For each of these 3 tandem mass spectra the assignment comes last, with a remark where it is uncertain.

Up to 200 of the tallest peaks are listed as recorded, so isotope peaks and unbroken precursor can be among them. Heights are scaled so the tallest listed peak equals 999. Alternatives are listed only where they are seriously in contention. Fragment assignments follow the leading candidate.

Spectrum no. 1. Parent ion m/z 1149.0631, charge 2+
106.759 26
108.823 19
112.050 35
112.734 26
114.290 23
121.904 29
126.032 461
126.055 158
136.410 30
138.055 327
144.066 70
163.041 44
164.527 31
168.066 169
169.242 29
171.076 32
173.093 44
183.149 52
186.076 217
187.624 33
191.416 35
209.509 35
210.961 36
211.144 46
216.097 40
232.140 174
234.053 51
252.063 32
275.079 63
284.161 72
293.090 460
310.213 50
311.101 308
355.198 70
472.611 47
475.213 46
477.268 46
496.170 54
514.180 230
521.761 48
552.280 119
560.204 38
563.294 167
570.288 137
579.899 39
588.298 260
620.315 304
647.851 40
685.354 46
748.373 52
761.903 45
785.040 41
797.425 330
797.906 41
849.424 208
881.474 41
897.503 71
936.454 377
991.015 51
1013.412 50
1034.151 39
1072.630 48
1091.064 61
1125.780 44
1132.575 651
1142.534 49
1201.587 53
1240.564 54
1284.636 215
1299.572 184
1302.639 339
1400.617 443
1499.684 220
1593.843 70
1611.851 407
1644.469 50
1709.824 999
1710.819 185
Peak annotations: 232.14 -> y2, 563.29 -> y5, 620.32 -> y6, 748.37 -> y7, 849.42 -> y8, 936.45 -> y9, 1132.58 -> y11, 1299.57 -> y12, 1400.62 -> y13, 1499.68 -> y14, 1709.82 -> y16, 588.30 -> b6, 685.35 -> b7, 897.50 -> b9, 1201.59 -> y12-H3PO4, 1302.64 -> y13-H3PO4, 1611.85 -> y16-H3PO4, 284.16 -> b3-H2O, 355.20 -> b4-H2O, 570.29 -> b6-H2O, 173.09 -> internal-TA, 183.15 -> internal-PI-CO, 211.14 -> internal-PI, 216.10 -> internal-SQ, 310.21 -> internal-PIV, 1710.82 -> y16 isotope
Peptide call: ISTASQPIVTS(ph)PVSTQGPSFGR
Assignment confidence: 99%
Mods: phosphorylation on S11; Error: +0.7 ppm; Bond coverage: 12 of 21; Organism: Exaiptasia diaphana; Observed mass: 2296.112 Da; Order not fixed by the main ion series: I1-Q6, P12-V13, P18-F20, G21-R22

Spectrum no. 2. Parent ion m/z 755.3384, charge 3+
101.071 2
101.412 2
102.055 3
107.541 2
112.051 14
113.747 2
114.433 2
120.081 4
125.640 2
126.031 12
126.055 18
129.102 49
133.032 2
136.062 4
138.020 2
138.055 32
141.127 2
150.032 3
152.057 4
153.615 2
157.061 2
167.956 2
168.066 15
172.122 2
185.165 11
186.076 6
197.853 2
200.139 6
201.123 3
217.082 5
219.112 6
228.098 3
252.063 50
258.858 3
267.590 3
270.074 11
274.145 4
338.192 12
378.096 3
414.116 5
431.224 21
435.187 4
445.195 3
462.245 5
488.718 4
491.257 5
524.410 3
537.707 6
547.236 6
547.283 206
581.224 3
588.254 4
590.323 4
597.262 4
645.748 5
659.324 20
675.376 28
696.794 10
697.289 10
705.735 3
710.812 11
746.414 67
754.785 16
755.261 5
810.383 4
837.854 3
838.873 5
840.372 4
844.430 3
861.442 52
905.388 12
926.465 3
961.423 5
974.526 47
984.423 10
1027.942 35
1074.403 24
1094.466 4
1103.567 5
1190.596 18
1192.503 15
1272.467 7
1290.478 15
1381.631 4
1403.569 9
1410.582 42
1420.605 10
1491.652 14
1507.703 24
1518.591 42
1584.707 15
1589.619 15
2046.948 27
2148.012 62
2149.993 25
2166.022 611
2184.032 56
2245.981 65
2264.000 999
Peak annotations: 547.28 -> y5, 274.15 -> y5²⁺, 675.38 -> y6, 338.19 -> y6²⁺, 746.41 -> y7, 861.44 -> y8, 431.22 -> y8²⁺, 974.53 -> y9, 1103.57 -> y10, 1190.60 -> y11, 1507.70 -> y14, 837.85 -> y15²⁺, 219.11 -> b2, 462.25 -> b4, 1074.40 -> b9, 537.71 -> b9²⁺, 581.22 -> b10²⁺, 1290.48 -> b11, 645.75 -> b11²⁺, 1403.57 -> b12, 1518.59 -> b13, 1589.62 -> b14, 659.32 -> b6-H3PO4, 488.72 -> b9-H3PO4²⁺, 1192.50 -> b11-H3PO4, 1272.47 -> b11-H2O, 1420.61 -> b13-H3PO4, 710.81 -> b13-H3PO4²⁺, 1491.65 -> b14-H3PO4, 810.38 -> b15-H3PO4²⁺, 2264.00 -> p, 445.20 -> internal-SELD, 101.07 -> immonium Q, 102.06 -> immonium E, 120.08 -> immonium F
Peptide call: FASRQS(ph)GMESELDAKPTSSR
Assignment confidence: 45%
Competing matches: FAS(ph)RQSGMESELDAKPTSSR (prob. 45%)
Positional isomers that this scan does not fully resolve.
Organism: Exaiptasia diaphana; Observed mass: 2262.993 Da

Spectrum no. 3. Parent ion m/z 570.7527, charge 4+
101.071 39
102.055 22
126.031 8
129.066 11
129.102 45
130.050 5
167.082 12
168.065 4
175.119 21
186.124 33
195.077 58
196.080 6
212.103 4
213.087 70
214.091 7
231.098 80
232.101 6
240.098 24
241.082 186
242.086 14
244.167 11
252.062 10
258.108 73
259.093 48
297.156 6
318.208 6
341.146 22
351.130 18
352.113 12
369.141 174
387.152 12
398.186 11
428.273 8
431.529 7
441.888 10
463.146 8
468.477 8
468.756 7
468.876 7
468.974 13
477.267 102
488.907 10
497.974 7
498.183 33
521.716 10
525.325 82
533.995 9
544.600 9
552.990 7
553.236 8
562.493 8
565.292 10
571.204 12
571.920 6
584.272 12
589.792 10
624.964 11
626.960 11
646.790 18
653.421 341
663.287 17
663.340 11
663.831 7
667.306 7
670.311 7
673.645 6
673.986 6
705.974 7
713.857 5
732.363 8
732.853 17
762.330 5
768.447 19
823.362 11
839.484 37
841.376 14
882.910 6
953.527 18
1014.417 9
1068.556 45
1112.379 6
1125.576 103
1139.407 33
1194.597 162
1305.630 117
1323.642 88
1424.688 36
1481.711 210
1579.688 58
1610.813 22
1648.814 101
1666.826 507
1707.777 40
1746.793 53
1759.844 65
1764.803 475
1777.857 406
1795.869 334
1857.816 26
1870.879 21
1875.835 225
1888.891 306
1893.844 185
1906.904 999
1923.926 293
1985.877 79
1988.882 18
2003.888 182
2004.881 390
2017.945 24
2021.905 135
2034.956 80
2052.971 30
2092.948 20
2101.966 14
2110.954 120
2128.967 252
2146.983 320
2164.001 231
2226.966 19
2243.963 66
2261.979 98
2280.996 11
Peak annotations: 175.12 -> y1, 428.27 -> y3, 525.33 -> y4, 653.42 -> y5, 768.45 -> y6, 839.48 -> y7, 953.53 -> y8, 477.27 -> y8²⁺, 1068.56 -> y9, 1125.58 -> y10, 646.79 -> y11²⁺, 431.53 -> y11³⁺, 1579.69 -> y14, 1707.78 -> y15, 1764.80 -> y16, 882.91 -> y16²⁺, 1893.84 -> y17, 2021.91 -> y18, 259.09 -> b2, 387.15 -> b3, 468.76 -> y8-NH3²⁺, 1194.60 -> y11-H3PO4, 1323.64 -> y12-H3PO4, 1424.69 -> y13-H3PO4, 1481.71 -> y14-H3PO4, 1666.83 -> y16-H3PO4, 1746.79 -> y16-H2O, 1795.87 -> y17-H3PO4, 1875.84 -> y17-H2O, 1923.93 -> y18-H3PO4, 2003.89 -> y18-H2O, 2004.88 -> y18-NH3, 2052.97 -> y19-H3PO4, 241.08 -> b2-H2O, 369.14 -> b3-H2O, 498.18 -> b4-H2O, 841.38 -> b8-H2O, 102.06 -> a1, 231.10 -> a2, 186.12 -> internal-GK, 240.10 -> internal-EQ-H2O, 258.11 -> internal-EQ, 101.07 -> immonium Q, 232.10 -> a2 isotope, 242.09 -> b2-H2O isotope
Peptide call: EEQEGKGTES(ph)GDNADKPPRR
Assignment confidence: 98%
Mods: phosphorylation on S10; Error: +0.1 ppm; Bond coverage: 15 of 19; Organism: Exaiptasia diaphana; Observed mass: 2278.982 Da; Order not fixed by the main ion series: G7-E9, P18-R19

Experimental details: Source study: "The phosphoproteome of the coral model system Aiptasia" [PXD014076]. The origin of the sample is Exaiptasia diaphana. Urea lysis, FASP trypsin/Lys-C digestion, high pH reversed-phase fractionation, TiO2 phosphopeptide enrichment, nanoLC on C18 with Q Exactive HF (DDA) or Orbitrap Fusion Lumos (DIA). Peptides were produced with trypsin as the protease. Charge deconvolution was applied to those fragments whose charge was readable.